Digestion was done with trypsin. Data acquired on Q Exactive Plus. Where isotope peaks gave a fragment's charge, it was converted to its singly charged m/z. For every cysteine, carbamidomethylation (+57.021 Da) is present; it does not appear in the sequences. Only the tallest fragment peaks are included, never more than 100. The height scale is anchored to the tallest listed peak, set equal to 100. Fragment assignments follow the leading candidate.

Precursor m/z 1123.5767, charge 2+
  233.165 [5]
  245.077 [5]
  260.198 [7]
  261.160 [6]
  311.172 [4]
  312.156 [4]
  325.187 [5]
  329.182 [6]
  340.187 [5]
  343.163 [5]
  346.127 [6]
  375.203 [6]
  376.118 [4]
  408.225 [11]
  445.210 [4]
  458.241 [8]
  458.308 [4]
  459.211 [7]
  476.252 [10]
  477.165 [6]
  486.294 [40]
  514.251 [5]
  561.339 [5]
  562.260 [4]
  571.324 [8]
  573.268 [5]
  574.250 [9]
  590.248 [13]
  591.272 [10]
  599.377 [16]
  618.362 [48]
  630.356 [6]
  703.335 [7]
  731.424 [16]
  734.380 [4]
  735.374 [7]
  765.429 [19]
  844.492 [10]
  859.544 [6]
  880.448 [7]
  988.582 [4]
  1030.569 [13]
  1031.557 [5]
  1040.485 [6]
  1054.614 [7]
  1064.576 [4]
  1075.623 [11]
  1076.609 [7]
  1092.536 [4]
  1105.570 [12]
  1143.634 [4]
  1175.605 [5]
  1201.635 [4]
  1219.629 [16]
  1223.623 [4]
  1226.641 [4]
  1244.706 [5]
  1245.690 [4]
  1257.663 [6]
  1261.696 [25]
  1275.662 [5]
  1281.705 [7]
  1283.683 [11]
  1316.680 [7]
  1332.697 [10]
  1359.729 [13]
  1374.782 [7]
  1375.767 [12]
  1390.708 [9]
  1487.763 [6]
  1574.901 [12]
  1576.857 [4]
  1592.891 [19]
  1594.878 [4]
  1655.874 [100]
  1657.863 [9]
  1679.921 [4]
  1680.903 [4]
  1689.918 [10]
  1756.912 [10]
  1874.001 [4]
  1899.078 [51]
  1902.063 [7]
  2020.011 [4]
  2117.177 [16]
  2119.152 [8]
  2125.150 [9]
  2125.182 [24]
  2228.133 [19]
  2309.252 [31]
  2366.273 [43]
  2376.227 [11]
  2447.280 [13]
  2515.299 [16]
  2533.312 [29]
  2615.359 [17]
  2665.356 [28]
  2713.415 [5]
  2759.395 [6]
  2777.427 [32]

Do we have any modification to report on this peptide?
The answer is no.

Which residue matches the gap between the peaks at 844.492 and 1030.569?
Gap of 186.077 observed, consistent with residue mass 186.079 for tryptophan (W).

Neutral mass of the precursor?
Using (m/z − 1.00728) × 2, the mass is 2245.139 Da.

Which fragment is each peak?
b3 at 343.163, y4 at 458.308, b5-H2O at 573.268, b5-NH3 at 574.250, b5 at 591.272, y6 at 630.356, y8 at 844.492, y9 at 1030.569, y10 at 1143.634, y11 at 1244.706, y12 at 1359.729, y13 at 1487.763, y15 at 1655.874, y16 at 1756.912

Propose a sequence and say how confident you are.
QVDFTPAQDTLWLTGDLVAR, 99%

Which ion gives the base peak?
Peak at m/z 1655.874, assigned y15: the last 15 residues (PAQDTLWLTGDLVAR), charge 1+.